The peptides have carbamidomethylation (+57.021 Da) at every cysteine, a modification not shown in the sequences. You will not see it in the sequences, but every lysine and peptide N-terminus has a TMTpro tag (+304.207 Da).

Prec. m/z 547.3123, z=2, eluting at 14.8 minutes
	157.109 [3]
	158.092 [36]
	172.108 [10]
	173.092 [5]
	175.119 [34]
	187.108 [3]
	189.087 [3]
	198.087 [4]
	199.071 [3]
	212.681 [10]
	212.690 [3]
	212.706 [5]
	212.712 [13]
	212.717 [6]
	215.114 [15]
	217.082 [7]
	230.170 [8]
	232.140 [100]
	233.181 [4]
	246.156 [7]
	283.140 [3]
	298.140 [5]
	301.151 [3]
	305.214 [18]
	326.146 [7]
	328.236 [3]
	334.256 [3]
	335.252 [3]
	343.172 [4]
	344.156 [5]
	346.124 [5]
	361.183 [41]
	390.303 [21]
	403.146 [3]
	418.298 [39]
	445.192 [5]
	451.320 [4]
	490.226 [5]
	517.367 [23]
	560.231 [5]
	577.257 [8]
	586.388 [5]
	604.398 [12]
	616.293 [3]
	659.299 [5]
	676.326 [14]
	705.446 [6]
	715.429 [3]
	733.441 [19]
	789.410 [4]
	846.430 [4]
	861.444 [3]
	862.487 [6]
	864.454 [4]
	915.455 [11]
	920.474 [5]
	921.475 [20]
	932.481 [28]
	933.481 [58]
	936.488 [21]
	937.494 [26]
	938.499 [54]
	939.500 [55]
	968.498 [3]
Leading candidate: IVSEEGR
Probability: 0.99
PTMs: only the fixed ones; Calculated monoisotopic mass: 1092.6100 Da; Explained intensity: 53%; Bonds covered: 6 of 6; Residues whose order the peaks leave open: none
Peak annotations: 232.140 -> y2; 361.183 -> y3; 418.298 -> b1; 158.092 -> y1-NH3; 175.119 -> y1; 517.367 -> b2; 390.303 -> a1; 733.441 -> b4; 305.214 -> cleaved tag; 215.114 -> y2-NH3; 676.326 -> y6; 604.398 -> b3; 577.257 -> y5; 217.082 -> internal-SE; 705.446 -> a4; 862.487 -> b5; 586.388 -> b3-H2O; 346.124 -> internal-SEE; 659.299 -> y6-NH3; 445.192 -> internal-VSEE; 344.156 -> y3-NH3; 560.231 -> y5-NH3; 490.226 -> y4; 343.172 -> y3-H2O; 157.109 -> y1-H2O; 187.108 -> internal-VS; 199.071 -> internal-SE-H2O; 189.087 -> internal-SE-CO; 403.146 -> internal-SEEG; 715.429 -> b4-H2O

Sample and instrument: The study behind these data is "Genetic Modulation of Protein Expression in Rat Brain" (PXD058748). Organism of origin: Rattus norvegicus. Proteins were cut into peptides with trypsin. MS2 spectra: HCD, acquired on Orbitrap Fusion.